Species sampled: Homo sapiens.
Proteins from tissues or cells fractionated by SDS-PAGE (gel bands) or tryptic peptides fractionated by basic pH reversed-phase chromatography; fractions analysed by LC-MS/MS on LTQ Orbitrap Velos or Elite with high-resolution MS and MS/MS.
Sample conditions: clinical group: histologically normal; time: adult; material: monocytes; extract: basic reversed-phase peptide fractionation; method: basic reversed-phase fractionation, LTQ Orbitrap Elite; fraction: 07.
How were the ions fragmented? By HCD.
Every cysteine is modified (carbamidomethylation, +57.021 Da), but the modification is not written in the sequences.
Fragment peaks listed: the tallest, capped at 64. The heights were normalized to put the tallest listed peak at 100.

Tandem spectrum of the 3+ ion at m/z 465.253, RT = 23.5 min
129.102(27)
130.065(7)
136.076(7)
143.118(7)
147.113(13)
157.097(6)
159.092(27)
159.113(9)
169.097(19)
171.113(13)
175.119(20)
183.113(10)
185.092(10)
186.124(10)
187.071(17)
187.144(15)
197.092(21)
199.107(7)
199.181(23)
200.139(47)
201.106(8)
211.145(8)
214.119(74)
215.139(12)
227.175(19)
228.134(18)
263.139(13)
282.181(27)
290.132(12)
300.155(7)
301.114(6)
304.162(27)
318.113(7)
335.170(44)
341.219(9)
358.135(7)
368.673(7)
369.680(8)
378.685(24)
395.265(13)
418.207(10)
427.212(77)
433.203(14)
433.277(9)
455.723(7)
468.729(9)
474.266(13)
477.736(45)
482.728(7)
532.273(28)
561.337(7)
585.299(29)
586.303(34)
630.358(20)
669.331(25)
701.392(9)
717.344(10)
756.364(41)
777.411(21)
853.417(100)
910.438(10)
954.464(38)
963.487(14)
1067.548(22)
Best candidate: VNIITPSHVEER
Match confidence: 0.99
Alternative assignments: none
Chemical formula: C60H100N18O20
Theoretical neutral mass: 1392.7361 Da
Protein match: Kynureninase (KYNU, Q16719)
Taxon: Homo sapiens
Order not shown by the fragments: V1-N2
Fragment matches: 853.417 y7; 427.212 y7^2; 214.119 b2; 200.139 int. NI-CO; 477.736 y8^2; 335.170 y5^2; 756.364 y6; 954.464 y8; 532.273 y4; 304.162 y2; 669.331 y5; 378.685 y6^2; 199.181 int. II-CO; 1067.548 y9; 197.092 b2-NH3; 175.119 y1; 227.175 int. II; 228.134 int. NI; 187.144 int. IT-CO; 433.203 y3; 171.113 int. TP-CO; 215.139 int. IT; 185.092 int. PS; 418.207 y7-H2O^2; 186.124 a2; 468.729 y8-H2O^2; 341.219 int. NII; 369.680 y6-H2O^2; 199.107 int. TP; 157.097 int. PS-CO